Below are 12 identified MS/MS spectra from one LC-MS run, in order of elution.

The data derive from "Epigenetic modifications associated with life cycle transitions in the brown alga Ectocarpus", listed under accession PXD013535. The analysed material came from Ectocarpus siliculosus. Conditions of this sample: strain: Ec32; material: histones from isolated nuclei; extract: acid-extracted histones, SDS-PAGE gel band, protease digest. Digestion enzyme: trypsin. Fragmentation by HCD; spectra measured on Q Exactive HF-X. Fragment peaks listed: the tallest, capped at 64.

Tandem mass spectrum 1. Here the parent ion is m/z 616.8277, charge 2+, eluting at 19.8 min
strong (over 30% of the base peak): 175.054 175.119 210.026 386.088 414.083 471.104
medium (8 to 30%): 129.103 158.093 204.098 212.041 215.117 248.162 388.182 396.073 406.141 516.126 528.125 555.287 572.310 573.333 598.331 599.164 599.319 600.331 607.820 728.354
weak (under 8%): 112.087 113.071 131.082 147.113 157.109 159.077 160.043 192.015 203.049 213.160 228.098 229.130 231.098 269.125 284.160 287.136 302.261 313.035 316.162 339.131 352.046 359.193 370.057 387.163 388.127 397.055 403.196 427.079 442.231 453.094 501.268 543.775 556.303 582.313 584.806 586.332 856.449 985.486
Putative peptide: RDDLVEKETK (highly likely, 90%)
Monoisotopic mass: 1231.6408 Da
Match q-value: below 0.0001
Observed mass: 1231.641 Da
Fragment assignments: imm R-NH3 (112.087), y1-H2O (129.103), y1 (147.113), y2 (248.162), y3-H2O (359.193), b3 (387.163), b9 2+ (543.775), b5 (599.319), parent-H2O 2+ (607.820), b6 (728.354), b7 (856.449), b8 (985.486)

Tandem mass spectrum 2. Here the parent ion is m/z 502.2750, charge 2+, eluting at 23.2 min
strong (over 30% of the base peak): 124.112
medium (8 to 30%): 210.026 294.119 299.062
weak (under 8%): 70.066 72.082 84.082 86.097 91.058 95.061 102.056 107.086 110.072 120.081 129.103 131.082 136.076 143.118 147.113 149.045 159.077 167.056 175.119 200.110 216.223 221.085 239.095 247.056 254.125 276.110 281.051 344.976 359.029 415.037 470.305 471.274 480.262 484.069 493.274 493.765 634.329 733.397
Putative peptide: NRVWATTR (highly likely, 90%)
Monoisotopic mass: 1002.5359 Da
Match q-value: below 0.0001
Observed mass: 1002.535 Da
Fragment assignments: imm V (72.082), y1 (175.119), b2-NH3 (254.125), parent-H2O 2+ (493.274), parent-NH3 2+ (493.765), y5 (634.329), y6 (733.397)

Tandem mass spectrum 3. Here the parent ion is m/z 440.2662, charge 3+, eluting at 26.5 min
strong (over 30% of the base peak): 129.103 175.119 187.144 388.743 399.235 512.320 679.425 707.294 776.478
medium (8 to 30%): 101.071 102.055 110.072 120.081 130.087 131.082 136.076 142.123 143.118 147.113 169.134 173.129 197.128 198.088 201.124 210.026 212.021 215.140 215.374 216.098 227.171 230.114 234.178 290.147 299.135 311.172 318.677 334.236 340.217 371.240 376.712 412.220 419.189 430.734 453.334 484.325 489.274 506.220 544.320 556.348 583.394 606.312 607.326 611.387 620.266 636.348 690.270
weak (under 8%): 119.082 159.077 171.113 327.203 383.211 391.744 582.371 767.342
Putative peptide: LTQSLPPGLHKK (highly likely, 90%)
Monoisotopic mass: 1317.7769 Da
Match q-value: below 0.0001
Observed mass: 1317.777 Da
Fragment assignments: imm Q (101.071), imm H (110.072), y1-H2O (129.103), y1-NH3 (130.087), y1 (147.113), a2 (187.144), b2-H2O (197.128), b2 (215.140), y6 2+ (340.217), y7 2+ (388.743), b4-H2O (412.220), y10-NH3 2+ (544.320), y5 (582.371), y6 (679.425), y7 (776.478)
Apparently also in the isolation window: RELIVSNSEDR, 3+, precursor 439.90. Ions: y1 (175.119), y2 (290.147), b3 (399.235), y3 (419.189), y4 (506.220), b4 (512.320), b5 (611.387), y5 (620.266), y6 (707.294)

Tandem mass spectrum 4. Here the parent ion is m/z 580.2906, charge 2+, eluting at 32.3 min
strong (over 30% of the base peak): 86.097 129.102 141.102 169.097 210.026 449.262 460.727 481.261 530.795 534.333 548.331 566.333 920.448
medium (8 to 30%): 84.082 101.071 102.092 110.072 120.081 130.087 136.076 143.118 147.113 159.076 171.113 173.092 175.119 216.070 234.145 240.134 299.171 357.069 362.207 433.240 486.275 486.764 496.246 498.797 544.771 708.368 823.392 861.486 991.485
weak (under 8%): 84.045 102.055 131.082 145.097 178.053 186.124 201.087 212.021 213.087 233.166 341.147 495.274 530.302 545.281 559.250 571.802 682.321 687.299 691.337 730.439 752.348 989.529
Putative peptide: APAPDQFAQSK (almost certain, 99%)
Monoisotopic mass: 1158.5669 Da
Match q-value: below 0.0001
Observed mass: 1158.567 Da
Fragment assignments: imm Q-NH3 (84.045), imm K-NH3 (84.082), imm Q (101.071), imm F (120.081), y1-H2O (129.102), y1-NH3 (130.087), a2 (141.102), y1 (147.113), b2 (169.097), y2 (234.145), b3 (240.134), internal PDQ (341.147), y3 (362.207), y4 (433.240), y8 2+ (460.727), y9 2+ (496.246), y10 2+ (544.771), internal PDQFA (559.250), y6-NH3 (691.337), y6 (708.368), y7 (823.392), y8 (920.448), y9 (991.485)

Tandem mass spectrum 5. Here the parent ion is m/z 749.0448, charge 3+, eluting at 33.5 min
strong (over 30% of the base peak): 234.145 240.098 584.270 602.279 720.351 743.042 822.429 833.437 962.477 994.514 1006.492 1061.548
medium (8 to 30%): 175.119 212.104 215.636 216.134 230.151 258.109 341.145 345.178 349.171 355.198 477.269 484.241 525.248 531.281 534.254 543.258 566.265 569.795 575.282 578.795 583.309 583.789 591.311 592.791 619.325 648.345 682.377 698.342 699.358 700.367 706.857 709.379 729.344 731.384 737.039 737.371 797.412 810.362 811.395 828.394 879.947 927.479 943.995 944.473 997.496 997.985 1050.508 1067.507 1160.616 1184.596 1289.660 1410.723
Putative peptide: EQTKDPEKEVVEIENKDSK (almost certain, 99%)
Monoisotopic mass: 2244.1121 Da
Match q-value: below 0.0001
Observed mass: 2244.113 Da
Fragment assignments: y2-H2O (216.134), internal TK (230.151), y2 (234.145), b2-H2O (240.098), b2 (258.109), b3-H2O (341.145), internal TKD (345.178), y3 (349.171), internal PEK (355.198), y4 (477.269), internal PEKE (484.241), y9 2+ (531.281), b9-H2O 2+ (534.254), b9 2+ (543.258), internal PEKEV (583.309), b10-H2O 2+ (583.789), b5-H2O (584.270), y5 (591.311), b10 2+ (592.791), b5 (602.279), internal PEKEVV (682.377), b12-NH3 2+ (698.342), y12-H2O 2+ (700.367), b12 2+ (706.857), y12 2+ (709.379), y6 (720.351), parent-H2O 3+ (743.042), b7-H2O (810.362), y14 2+ (822.429), y7 (833.437), y15 2+ (879.947), y16 2+ (943.995), y8-H2O (944.473), y8 (962.477), y17 2+ (994.514), b17-H2O 2+ (997.496), b17-NH3 2+ (997.985), b17 2+ (1006.492), y9 (1061.548), b9-H2O (1067.507), y10 (1160.616), b10 (1184.596), y11 (1289.660)

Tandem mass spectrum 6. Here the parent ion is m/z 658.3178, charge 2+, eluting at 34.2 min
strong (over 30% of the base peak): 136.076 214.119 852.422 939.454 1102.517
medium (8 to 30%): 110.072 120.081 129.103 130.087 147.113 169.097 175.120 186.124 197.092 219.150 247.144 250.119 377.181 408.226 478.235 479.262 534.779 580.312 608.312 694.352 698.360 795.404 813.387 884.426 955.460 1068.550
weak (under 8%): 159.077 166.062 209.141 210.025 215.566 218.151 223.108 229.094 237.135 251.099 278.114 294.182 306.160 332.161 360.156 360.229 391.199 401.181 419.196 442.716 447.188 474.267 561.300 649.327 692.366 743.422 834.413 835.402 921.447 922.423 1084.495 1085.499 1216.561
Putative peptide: VNYSGTNTANFK (almost certain, 99%)
Monoisotopic mass: 1314.6204 Da
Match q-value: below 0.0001
Observed mass: 1314.621 Da
Fragment assignments: imm F (120.081), y1-H2O (129.103), y1-NH3 (130.087), imm Y (136.076), y1 (147.113), internal GT (159.077), a2 (186.124), b2-NH3 (197.092), b2 (214.119), internal NY-CO (250.119), internal NY (278.114), y2 (294.182), b3-NH3 (360.156), b3 (377.181), y3-NH3 (391.199), internal NTAN (401.181), y3 (408.226), b4-NH3 (447.188), y4 (479.262), y5 (580.312), y6 (694.352), y7 (795.404), y8-H2O (834.413), y8-NH3 (835.402), y8 (852.422), y9-H2O (921.447), y9-NH3 (922.423), y9 (939.454), y10-NH3 (1085.499), y10 (1102.517), y11 (1216.561)
Apparently also in the isolation window: VFLAADHSPTTR, 2+, precursor 657.84. Ions: y1 (175.120), b2 (247.144), b3 (360.229), y4 (474.267), y5 (561.300), y6 (698.360), y7 (813.387), y8 (884.426), y9 (955.460), y10 (1068.550)

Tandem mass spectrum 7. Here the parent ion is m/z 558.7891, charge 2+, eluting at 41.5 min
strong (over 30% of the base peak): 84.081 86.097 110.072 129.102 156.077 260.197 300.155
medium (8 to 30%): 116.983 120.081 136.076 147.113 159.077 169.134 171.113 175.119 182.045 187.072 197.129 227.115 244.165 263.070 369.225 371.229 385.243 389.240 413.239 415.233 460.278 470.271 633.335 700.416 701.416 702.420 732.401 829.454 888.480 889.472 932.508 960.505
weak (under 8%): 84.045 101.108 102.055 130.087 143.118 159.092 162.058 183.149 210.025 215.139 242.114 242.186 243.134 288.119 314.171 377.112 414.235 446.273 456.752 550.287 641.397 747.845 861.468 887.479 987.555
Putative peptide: DM(+15.99)NVAVAGVPK (highly likely, 90%)
Monoisotopic mass: 1115.5645 Da
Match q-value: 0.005
Observed mass: 1115.564 Da
Fragment assignments: imm K-NH3 (84.081), imm K (101.108), y1-H2O (129.102), y1-NH3 (130.087), y1 (147.113), y2 (244.165), b2 (263.070), b3 (377.112), y7 (641.397)

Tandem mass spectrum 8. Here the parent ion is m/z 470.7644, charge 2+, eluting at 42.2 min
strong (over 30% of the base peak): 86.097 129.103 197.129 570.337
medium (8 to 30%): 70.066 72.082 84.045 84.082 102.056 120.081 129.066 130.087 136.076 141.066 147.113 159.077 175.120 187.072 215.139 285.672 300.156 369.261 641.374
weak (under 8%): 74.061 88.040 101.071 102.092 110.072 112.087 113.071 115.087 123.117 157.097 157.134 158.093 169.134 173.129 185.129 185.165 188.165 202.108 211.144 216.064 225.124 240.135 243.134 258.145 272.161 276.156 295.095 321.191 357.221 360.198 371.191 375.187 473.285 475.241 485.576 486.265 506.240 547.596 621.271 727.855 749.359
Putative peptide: DAIAPLQGR (almost certain, 99%)
Monoisotopic mass: 939.5138 Da
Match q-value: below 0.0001
Observed mass: 939.514 Da
Fragment assignments: imm P (70.066), imm Q-NH3 (84.045), imm L/I (86.097), a1 (88.040), imm Q (101.071), imm R-NH3 (112.087), internal AI-CO (157.134), y1-NH3 (158.093), a2 (159.077), y1 (175.120), internal AI (185.129), b2 (187.072), internal PL (211.144), a3 (272.161), y5 2+ (285.672), b3 (300.156), y6 2+ (321.191), y3 (360.198), b4 (371.191), y4 (473.285), y5 (570.337), y6 (641.374)

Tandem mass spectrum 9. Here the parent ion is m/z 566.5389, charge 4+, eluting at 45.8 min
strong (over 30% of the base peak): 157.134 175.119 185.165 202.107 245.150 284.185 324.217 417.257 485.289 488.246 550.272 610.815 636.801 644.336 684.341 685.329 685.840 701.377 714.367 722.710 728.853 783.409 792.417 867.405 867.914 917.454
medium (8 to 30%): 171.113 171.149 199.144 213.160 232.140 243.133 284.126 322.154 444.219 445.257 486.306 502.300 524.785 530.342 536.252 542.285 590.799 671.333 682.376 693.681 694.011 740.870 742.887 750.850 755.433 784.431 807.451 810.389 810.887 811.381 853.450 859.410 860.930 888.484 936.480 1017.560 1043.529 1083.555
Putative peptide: ALNDRNVPYHFEYNLGKGR (almost certain, 99%)
Monoisotopic mass: 2262.1294 Da
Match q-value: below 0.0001
Observed mass: 2262.126 Da
Fragment assignments: a2 (157.134), y1 (175.119), y2 (232.140), y4 (417.257), y5 (530.342), y9 2+ (542.285), b10 2+ (590.799), y10 2+ (610.815), b6 (684.341), y17 3+ (693.681), y17 3+ M+1 (694.011), b12 2+ (728.853), y12 2+ (740.870), b7 (783.409), y7 (807.451), b13 2+ (810.389), b13 2+ M+1 (810.887), b14 2+ (867.405), b14 2+ M+1 (867.914), y8 (936.480), b9 (1043.529), y9 (1083.555)

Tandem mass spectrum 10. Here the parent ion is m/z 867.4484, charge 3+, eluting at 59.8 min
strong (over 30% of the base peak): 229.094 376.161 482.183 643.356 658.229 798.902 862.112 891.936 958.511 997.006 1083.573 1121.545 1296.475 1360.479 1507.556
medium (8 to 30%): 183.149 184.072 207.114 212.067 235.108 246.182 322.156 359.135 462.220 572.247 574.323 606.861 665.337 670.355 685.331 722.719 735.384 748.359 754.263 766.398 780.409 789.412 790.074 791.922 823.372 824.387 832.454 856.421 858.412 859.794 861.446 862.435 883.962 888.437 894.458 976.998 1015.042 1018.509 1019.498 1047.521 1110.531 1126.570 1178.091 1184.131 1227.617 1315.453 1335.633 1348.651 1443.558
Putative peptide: AYAEHLKNTGRVELPSWC(+57.02)D(+14.02)LVK (highly likely, 85%); alternatively AYAEHLKNTGRVELPSWC(+57.02)DLVK(+14.02) (less likely, 10%)
Monoisotopic mass: 2599.3217 Da
Observed mass: 2599.323 Da
Fragment assignments (best match): a2 (207.114), b2 (235.108), y2 (246.182), b5 (572.247), b6 (685.331), b13 2+ (735.384), y20 3+ (789.412), b14 2+ (791.922), parent-H2O 3+ (861.446), b16 2+ (883.962), y15 2+ (894.458), y16 2+ (958.511), b17 2+ (976.998), y17 2+ (1015.042), y8 (1018.509), y18 2+ (1083.573), b19 2+ (1121.545), b20 2+ (1178.091), b21 2+ (1227.617)

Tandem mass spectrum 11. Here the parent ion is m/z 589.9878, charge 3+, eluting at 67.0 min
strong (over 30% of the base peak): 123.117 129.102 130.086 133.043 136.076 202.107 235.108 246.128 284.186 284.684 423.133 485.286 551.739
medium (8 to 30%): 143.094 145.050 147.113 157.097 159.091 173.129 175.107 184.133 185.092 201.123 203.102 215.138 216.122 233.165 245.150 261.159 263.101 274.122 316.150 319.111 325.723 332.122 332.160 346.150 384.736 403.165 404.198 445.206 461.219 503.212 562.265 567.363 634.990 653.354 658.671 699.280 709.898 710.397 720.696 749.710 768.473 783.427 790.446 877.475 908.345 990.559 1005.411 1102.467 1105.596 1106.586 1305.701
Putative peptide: TTFISIDLSSTDAIRK (almost certain, 99%)
Monoisotopic mass: 1766.9414 Da
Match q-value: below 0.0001
Observed mass: 1766.942 Da
Fragment assignments: y1-H2O (129.102), y1-NH3 (130.086), y1 (147.113), a2 (175.107), b2-H2O (185.092), b2 (203.102), b3-H2O (332.160), y12 2+ (653.354), y13 2+ (709.898), y13 2+ M+1 (710.397), y14 2+ (783.427), y7 (790.446), y8 (877.475), y9 (990.559), y10 (1105.596), y12 (1305.701)

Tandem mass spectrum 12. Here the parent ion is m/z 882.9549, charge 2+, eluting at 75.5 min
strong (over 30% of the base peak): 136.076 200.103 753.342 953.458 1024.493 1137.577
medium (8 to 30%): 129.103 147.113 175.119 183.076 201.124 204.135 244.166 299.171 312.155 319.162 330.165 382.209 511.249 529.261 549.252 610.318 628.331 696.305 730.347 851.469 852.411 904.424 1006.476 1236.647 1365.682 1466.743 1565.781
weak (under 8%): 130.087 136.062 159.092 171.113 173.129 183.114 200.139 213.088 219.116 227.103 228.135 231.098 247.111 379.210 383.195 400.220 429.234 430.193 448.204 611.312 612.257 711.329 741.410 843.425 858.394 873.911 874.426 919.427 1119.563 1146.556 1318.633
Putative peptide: AQVTEVLATVGFTEDGK (almost certain, 99%)
Monoisotopic mass: 1763.8941 Da
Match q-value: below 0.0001
Observed mass: 1763.895 Da
Fragment assignments: y1-H2O (129.103), y1-NH3 (130.087), y1 (147.113), internal VT-CO (173.129), b2-NH3 (183.076), internal VT-H2O (183.114), b2 (200.103), internal QV-CO (200.139), internal VT (201.124), y2 (204.135), internal TE-H2O (213.088), internal QV (228.135), internal TE (231.098), b3 (299.171), internal VTE-H2O (312.155), y3 (319.162), internal VTE (330.165), b4-H2O (382.209), b4-NH3 (383.195), b4 (400.220), internal VTEV (429.234), y4-H2O (430.193), y4 (448.204), b5-H2O (511.249), b5 (529.261), y5 (549.252), b6-H2O (610.318), b6 (628.331), b7 (741.410), y7 (753.342), y8 (852.411), y9 (953.458), y10-H2O (1006.476), y10 (1024.493), y11-H2O (1119.563), y11 (1137.577), y12 (1236.647), y13 (1365.682), y14 (1466.743)